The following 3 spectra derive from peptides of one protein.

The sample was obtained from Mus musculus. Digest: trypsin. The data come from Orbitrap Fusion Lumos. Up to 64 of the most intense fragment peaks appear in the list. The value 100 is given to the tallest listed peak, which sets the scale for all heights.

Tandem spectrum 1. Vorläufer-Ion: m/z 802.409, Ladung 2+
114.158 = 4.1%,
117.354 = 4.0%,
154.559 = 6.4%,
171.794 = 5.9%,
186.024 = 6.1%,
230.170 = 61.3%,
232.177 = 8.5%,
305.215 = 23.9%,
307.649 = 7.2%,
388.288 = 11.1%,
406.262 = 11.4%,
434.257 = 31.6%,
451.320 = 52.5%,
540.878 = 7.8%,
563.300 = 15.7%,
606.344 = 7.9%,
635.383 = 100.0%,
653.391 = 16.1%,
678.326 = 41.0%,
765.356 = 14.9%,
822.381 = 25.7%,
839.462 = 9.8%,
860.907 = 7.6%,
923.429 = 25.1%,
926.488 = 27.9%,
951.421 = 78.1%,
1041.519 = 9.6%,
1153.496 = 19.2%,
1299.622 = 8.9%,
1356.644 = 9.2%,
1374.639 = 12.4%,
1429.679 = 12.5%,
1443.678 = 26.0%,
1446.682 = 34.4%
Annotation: {"305.215": "cleaved tag", "406.262": "a1", "434.257": "b1", "451.320": "y1", "563.300": "b2", "635.383": "y2-H2O", "653.391": "y2", "678.326": "b3", "765.356": "b4", "822.381": "b5", "839.462": "y4", "923.429": "a6", "926.488": "y5", "951.421": "b6", "1041.519": "y6", "1153.496": "b7"}
Ranking:
- [TMTpro]-EEDSGEW[Oxidation]K[TMTpro], probability 0.90

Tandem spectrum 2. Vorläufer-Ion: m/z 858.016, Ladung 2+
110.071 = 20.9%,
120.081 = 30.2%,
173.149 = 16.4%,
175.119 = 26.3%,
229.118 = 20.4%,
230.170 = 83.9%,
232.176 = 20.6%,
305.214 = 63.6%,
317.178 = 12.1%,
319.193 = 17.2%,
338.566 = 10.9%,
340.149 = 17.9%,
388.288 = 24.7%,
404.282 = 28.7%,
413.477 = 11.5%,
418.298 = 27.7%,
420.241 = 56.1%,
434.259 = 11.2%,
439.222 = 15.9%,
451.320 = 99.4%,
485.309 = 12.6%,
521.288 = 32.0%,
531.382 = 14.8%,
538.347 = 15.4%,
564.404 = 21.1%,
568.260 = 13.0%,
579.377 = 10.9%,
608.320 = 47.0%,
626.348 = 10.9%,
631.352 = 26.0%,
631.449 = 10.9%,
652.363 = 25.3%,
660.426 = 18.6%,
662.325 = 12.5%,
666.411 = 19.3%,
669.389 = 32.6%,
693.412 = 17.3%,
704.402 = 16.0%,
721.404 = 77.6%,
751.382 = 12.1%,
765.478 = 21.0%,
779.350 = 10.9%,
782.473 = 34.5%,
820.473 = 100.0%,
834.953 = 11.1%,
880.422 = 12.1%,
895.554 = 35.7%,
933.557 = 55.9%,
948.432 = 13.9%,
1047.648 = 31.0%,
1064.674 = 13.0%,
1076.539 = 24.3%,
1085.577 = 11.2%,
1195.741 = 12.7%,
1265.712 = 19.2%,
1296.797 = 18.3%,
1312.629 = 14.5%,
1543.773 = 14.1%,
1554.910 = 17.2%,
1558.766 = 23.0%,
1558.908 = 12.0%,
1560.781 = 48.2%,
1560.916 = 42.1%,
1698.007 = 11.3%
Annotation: {"305.214": "cleaved tag", "420.241": "b1", "451.320": "y1", "521.288": "b2", "608.320": "b3", "652.363": "y2-NH3", "669.389": "y2", "693.412": "a4", "721.404": "b4", "782.473": "y3", "820.473": "b5", "895.554": "y4", "933.557": "b6"}
Ranking:
- [TMTpro]-DTSLVILW[Dioxidation]K[TMTpro], probability 0.90

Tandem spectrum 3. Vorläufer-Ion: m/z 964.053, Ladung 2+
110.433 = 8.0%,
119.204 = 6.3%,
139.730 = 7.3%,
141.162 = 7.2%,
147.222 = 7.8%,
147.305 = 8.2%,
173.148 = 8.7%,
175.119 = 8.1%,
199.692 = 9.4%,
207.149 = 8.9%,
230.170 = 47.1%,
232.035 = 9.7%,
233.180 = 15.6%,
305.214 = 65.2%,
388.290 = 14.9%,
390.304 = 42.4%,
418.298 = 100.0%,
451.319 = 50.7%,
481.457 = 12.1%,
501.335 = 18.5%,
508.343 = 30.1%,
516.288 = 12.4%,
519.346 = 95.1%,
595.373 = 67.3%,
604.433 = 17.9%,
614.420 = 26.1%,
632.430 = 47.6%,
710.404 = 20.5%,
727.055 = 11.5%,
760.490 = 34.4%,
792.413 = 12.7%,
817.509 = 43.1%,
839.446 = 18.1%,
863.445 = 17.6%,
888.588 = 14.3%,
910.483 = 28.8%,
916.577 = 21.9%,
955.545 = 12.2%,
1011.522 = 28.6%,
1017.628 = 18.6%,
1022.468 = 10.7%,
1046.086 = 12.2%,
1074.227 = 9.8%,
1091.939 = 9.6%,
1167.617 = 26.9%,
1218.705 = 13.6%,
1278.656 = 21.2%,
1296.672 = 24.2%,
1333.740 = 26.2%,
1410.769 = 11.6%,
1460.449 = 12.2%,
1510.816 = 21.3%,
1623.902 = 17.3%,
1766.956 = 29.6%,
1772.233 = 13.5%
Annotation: {"305.214": "cleaved tag", "390.304": "a1", "418.298": "b1", "451.319": "y1", "501.335": "b2-H2O", "508.343": "y2", "519.346": "b2", "595.373": "y3", "604.433": "a3", "614.420": "b3-H2O", "632.430": "b3", "710.404": "y4", "760.490": "b4", "817.509": "b5", "839.446": "y5", "888.588": "a6", "910.483": "y6", "916.577": "b6", "955.545": "parent-NH3(2+)", "1011.522": "y7", "1017.628": "b7", "1167.617": "y9", "1278.656": "y10-NH3"}
Ranking:
- [TMTpro]-LTIQGVTAEDSGK[TMTpro], probability 0.99

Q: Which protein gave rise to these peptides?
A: Myomesin 2 (Myom2, Q14BI5).

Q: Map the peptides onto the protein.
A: DTSLVILWK (826-834), EEDSGEWK (853-860), LTIQGVTAEDSGK (1403-1415).

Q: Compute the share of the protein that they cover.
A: Covered residues: 30/1463 (2%).